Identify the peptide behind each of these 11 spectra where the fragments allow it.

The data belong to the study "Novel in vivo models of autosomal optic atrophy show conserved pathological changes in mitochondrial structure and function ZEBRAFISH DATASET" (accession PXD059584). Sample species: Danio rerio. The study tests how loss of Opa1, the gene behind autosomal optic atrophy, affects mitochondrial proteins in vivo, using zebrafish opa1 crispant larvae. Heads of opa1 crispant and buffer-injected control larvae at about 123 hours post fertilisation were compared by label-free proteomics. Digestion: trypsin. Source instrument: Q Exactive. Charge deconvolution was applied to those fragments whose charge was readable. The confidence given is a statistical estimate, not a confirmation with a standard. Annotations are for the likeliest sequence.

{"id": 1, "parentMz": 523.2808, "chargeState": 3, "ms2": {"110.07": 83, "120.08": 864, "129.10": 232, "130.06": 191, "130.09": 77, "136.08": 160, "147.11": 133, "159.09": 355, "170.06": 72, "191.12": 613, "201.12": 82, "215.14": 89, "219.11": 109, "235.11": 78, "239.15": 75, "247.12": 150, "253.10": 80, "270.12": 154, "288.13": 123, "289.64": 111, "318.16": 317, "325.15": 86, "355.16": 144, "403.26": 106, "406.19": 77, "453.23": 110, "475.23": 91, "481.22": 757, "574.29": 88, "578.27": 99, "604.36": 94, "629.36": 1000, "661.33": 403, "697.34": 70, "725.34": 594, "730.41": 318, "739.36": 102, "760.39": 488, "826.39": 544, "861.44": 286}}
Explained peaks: none
Peptide: none found

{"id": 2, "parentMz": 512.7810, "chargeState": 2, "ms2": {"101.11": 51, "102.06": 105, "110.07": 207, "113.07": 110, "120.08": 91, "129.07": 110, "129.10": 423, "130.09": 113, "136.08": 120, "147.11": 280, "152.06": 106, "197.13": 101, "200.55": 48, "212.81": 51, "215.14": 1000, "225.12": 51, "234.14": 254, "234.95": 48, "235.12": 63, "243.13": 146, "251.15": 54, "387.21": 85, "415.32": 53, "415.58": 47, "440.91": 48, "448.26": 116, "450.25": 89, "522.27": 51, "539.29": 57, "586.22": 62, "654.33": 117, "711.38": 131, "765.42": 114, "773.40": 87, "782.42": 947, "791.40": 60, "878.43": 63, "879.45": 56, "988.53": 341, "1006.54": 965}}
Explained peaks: 147.11 -> y1; 234.14 -> y2; 711.38 -> y6; 782.42 -> y7; 448.26 -> y8²⁺; 243.13 -> b2; 791.40 -> b7; 878.43 -> b8; 129.10 -> y1-H2O; 130.09 -> y1-NH3; 450.25 -> y4-H2O; 225.12 -> b2-H2O; 539.29 -> b5-H2O; 773.40 -> b7-H2O; 387.21 -> b7-H2O²⁺; 102.06 -> a1; 215.14 -> a2; 235.12 -> internal-PH; 101.11 -> imm(K); 110.07 -> imm(H)
Peptide: EIASRPHSK (prob. 90%)
Chemical formula: C43H73N15O14 | Calculated mass: 1023.5461 Da | From protein: Collagen alpha-1(XII) chain (col12a1a, A0AB32TBL0)

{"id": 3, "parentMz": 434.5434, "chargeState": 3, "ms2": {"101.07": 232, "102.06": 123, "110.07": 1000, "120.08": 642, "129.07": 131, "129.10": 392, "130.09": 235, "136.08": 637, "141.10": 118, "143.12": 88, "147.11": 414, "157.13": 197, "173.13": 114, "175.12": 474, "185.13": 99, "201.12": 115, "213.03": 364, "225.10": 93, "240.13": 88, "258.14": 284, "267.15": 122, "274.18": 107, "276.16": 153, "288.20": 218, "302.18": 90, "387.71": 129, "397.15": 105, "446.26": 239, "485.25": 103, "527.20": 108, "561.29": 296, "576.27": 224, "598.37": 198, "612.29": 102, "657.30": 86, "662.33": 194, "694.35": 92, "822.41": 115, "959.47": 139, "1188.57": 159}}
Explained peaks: none
Peptide: no reliable match

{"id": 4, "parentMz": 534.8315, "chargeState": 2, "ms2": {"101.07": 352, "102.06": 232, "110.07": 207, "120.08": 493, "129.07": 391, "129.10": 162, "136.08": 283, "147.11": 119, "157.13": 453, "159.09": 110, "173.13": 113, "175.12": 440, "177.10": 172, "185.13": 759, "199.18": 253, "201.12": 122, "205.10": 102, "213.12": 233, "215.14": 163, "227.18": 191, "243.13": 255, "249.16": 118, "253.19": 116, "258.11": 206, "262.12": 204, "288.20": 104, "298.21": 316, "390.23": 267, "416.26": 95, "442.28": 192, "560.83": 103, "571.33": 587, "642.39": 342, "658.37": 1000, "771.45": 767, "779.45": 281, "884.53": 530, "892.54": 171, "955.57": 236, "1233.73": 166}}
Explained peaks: 175.12 -> y1; 288.20 -> y2; 571.33 -> y4; 658.37 -> y5; 771.45 -> y6; 884.53 -> y7; 955.57 -> y8; 185.13 -> b2; 298.21 -> b3; 157.13 -> a2; 173.13 -> internal-LS-CO; 199.18 -> internal-LL-CO; 201.12 -> internal-LS; 227.18 -> internal-LL; 159.09 -> imm(W)
Peptide: LALLSPWIR (prob. 99%)
Chemical formula: C52H85N13O11 | Calculated mass: 1067.6492 Da | From protein: Mitochondrial import inner membrane translocase subunit Tim29 (timm29, Q5PNM7)

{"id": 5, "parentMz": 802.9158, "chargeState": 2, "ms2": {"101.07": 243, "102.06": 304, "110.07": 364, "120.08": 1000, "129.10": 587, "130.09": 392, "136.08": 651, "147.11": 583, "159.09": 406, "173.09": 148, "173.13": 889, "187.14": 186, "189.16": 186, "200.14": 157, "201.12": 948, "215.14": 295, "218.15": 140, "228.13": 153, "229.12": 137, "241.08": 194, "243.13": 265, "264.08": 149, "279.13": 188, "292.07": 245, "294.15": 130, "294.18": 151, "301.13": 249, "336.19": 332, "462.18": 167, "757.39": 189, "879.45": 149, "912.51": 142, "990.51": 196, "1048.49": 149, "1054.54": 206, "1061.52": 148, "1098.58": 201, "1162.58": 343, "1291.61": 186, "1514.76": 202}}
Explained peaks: none
Peptide: no confident match

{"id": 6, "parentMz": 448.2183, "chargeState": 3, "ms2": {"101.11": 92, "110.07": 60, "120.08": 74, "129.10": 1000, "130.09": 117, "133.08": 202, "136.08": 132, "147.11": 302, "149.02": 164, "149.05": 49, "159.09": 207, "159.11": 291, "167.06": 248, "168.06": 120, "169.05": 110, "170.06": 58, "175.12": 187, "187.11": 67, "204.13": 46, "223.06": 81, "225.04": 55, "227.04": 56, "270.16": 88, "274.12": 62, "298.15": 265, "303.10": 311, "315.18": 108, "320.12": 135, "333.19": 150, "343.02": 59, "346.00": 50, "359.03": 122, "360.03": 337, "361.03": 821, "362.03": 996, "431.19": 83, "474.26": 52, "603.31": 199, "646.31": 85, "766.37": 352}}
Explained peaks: none
Peptide: no peptide assigned

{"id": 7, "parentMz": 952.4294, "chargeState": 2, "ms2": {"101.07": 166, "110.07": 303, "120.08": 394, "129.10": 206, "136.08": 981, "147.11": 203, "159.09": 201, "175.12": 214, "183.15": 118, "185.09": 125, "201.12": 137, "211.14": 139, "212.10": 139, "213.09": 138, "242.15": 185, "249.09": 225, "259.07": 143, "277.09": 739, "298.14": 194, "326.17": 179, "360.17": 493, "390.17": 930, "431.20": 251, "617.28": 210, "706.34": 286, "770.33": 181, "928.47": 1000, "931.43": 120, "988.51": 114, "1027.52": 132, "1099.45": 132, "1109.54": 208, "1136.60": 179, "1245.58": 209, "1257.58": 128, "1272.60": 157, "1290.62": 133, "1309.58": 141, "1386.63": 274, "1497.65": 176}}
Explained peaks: none
Peptide: unknown

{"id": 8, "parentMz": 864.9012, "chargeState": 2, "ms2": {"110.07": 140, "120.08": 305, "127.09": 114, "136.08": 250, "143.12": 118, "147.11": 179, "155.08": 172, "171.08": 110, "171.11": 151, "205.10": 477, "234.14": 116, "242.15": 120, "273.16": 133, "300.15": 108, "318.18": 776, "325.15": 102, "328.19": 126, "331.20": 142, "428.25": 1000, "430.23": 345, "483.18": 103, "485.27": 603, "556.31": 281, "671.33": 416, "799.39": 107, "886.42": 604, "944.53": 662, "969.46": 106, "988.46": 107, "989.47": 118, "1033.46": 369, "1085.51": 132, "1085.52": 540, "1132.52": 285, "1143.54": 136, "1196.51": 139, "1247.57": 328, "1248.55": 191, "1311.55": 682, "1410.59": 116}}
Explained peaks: none
Peptide: no peptide assigned

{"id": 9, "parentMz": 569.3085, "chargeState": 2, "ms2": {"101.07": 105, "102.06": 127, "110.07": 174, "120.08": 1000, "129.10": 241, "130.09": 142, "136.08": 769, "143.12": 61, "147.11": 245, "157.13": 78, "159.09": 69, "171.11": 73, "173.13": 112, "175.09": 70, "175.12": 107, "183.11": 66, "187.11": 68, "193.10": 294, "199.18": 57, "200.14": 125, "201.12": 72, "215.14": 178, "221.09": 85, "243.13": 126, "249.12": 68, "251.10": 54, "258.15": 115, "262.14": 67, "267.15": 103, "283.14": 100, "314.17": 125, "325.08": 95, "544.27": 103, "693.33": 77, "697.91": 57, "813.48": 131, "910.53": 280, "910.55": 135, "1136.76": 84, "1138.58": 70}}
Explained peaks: none
Peptide: not identified

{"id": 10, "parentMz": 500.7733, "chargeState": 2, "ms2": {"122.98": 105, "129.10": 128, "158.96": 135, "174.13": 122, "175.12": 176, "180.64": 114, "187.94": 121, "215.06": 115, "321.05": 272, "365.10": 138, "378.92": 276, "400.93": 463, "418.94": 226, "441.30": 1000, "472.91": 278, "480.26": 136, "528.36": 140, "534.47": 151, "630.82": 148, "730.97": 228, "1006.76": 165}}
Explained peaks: none
Peptide: no reliable match

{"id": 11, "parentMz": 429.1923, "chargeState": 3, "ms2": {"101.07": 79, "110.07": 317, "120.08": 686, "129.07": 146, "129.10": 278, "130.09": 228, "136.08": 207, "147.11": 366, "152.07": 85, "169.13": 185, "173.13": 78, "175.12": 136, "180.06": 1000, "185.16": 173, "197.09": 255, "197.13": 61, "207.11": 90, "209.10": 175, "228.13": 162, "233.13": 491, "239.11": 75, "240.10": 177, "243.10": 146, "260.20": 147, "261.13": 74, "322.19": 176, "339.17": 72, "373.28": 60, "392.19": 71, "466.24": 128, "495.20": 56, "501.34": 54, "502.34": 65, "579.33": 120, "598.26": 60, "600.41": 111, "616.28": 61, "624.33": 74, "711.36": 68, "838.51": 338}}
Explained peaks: none
Peptide: unidentified